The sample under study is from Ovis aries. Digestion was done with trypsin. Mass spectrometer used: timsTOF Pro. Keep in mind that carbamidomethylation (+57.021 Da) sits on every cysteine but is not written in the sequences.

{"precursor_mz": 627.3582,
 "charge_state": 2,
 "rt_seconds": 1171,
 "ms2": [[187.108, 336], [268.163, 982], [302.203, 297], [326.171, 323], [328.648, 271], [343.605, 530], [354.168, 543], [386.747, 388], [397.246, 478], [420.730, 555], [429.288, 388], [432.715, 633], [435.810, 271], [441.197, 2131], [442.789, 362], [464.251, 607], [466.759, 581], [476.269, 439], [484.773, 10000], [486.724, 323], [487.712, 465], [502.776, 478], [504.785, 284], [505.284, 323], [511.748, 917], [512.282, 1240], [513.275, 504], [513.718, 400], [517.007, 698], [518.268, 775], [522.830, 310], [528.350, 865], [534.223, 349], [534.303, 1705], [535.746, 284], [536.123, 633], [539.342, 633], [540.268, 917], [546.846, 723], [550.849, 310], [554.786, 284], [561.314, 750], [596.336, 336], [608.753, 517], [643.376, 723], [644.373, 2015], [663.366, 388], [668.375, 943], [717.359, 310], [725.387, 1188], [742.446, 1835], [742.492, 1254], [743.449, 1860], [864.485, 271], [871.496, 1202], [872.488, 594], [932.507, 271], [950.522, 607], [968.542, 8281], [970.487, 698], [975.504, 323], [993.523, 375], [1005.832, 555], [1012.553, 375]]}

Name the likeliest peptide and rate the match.
VSVPEVDVKGPK
Conf.: secure, 99%
Could also be: none found

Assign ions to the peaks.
{"187.108": "b2", "268.163": "b3-H2O", "326.171": "int VPE", "429.288": "y4", "441.197": "int PEVD", "484.773": "y9++", "528.350": "y5", "534.303": "y10++", "540.268": "int PEVDV", "643.376": "y6", "742.446": "y7", "871.496": "y8", "950.522": "y9-H2O", "968.542": "y9", "993.523": "b10-NH3"}

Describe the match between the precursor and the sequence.
Using the theoretical m/z of 627.3586, one obtains an error of -0.7 ppm.